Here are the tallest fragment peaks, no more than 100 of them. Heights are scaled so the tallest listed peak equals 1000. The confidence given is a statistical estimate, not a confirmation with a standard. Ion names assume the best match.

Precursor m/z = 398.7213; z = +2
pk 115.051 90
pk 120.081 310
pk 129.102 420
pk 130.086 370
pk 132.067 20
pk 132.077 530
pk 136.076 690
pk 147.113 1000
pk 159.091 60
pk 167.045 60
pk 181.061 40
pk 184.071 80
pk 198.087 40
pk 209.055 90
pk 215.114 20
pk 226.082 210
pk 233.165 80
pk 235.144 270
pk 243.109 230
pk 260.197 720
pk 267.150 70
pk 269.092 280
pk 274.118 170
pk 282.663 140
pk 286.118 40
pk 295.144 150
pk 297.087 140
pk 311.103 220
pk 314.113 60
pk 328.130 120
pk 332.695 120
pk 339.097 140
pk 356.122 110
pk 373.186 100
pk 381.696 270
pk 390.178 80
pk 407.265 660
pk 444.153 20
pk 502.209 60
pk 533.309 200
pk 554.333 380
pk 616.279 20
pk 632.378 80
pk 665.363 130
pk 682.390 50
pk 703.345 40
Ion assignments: y1 +K = 147.113, y2 +I = 260.197, y3 +F = 407.265, y4 +F = 554.333, b3 +QGG = 243.109, b4 +F = 390.178, y1-18 = 129.102, y1-17 = 130.086, b3-17 = 226.082, a3 = 215.114, GG internal = 115.051, FF-28 internal = 267.150, FF internal = 295.144, F immonium = 120.081
Hits:
  QGGFFIK [0.90]
Mods: none; Theoretical neutral mass: 795.4279 Da; Error: +0.2 ppm; Intensity explained: 51%; Backbone bonds with an ion: 4 of 6; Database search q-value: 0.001; Specificity: one end was not made by the enzyme

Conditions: Biological source: Mus musculus. Experimental condition: material: brain. The proteins were cleaved with trypsin. Note that the instrument was Q Exactive.